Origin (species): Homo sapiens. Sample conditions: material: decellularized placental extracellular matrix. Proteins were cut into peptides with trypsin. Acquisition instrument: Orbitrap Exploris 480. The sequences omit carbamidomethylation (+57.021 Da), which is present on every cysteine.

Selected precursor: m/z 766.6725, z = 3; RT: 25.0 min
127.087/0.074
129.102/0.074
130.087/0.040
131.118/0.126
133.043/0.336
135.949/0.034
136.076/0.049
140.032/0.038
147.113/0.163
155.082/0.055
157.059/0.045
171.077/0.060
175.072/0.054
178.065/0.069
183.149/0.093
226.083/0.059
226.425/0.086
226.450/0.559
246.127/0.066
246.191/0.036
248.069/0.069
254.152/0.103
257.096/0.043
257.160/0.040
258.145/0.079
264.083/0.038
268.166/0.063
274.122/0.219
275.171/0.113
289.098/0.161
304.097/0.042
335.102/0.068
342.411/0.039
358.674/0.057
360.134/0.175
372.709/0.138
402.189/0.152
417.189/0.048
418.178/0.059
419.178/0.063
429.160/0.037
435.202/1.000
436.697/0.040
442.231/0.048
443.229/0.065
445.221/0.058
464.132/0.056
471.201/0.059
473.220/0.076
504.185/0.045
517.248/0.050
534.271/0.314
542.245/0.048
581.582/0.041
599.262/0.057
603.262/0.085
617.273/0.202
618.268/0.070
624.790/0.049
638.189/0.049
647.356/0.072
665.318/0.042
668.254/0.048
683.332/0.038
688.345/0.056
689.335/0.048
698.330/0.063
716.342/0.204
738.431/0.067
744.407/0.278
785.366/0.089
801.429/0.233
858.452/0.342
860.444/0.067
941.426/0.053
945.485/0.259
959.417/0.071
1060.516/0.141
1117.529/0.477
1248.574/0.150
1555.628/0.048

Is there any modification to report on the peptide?
No.

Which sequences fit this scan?
ICAGASGVSSCMGDSGGPLVCQK
Confidence: 99%
Competing matches: none found

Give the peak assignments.
435.202 y3
1117.529 y11
858.452 y8
133.043 imm C(cam)
534.271 y4
744.407 y6
945.485 y9
801.429 y7
274.122 b2
716.342 b8
617.273 b7
360.134 int CAGA
147.113 y1
289.098 int CQ
1248.574 y12
1060.516 y10
372.709 y6²⁺
275.171 y2
785.366 b9-H2O
258.145 y2-NH3
473.220 b5
127.087 int GP-CO
129.102 y1-H2O
647.356 y5
248.069 int SC
335.102 int SSC
246.127 a2
268.166 int GPL
698.330 b8-H2O
418.178 y3-NH3
445.221 a5
599.262 b7-H2O
688.345 a8
155.082 int GP
175.072 int SS
517.248 y4-NH3
624.790 y12²⁺
542.245 b6-H2O
304.097 int MGD
257.160 y2-H2O
130.087 y1-NH3

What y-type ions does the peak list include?
y1, y2, y3, y4, y5, y6, y7, y8, y9, y10, y11 and y12.

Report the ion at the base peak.
The ion at m/z 435.202 is y3, corresponding to the last 3 residues (CQK), charge 1+.

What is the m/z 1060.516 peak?
m/z 1060.516 is assigned as y10, that is, the last 10 residues (DSGGPLVCQK), charge 1+.